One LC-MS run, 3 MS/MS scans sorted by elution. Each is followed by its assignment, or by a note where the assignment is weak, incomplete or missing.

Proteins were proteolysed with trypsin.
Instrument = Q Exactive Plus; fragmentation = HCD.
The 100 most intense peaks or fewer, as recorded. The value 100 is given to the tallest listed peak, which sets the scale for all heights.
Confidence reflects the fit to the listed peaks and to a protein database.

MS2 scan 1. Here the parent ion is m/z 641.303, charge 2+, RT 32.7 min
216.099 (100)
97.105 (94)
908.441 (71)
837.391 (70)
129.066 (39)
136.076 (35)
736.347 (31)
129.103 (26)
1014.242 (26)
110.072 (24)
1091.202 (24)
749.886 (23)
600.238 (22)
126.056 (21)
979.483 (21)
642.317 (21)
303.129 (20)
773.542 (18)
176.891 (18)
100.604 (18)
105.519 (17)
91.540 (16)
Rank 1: TNSAATFSSTER[+10.0083]
Match confidence: 90%
Modified residues: a heavy SILAC label on R12
Elemental formula: C45[13C]6H82N12[15N]4O22
Calculated mass: 1280.5872 Da
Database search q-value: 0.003
Precursor neutral mass: 1280.591 Da
Marked peaks: 216.099 b2, 303.129 b3, 736.347 y6, 837.391 y7, 908.441 y8, 979.483 y9

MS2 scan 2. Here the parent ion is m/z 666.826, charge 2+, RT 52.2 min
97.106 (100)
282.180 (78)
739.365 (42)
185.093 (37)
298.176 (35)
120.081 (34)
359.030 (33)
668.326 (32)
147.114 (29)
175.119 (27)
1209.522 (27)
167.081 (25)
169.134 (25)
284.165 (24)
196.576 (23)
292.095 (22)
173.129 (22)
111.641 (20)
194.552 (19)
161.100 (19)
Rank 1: no reliable match
Precursor neutral mass: 1331.637 Da

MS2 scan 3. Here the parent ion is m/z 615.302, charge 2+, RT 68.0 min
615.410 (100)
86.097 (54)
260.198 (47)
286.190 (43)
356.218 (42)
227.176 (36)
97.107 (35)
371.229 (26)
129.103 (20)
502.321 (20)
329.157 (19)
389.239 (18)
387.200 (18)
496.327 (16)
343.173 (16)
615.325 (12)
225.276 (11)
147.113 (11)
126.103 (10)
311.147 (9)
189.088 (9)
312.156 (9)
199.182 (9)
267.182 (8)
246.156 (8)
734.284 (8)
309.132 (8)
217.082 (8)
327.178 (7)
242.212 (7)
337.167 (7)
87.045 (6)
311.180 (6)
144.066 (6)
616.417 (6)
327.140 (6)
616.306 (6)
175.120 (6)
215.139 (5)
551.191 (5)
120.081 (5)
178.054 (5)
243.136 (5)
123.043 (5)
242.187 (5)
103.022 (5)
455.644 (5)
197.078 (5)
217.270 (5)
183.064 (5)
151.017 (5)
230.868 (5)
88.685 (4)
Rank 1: not identified
Precursor neutral mass: 1228.589 Da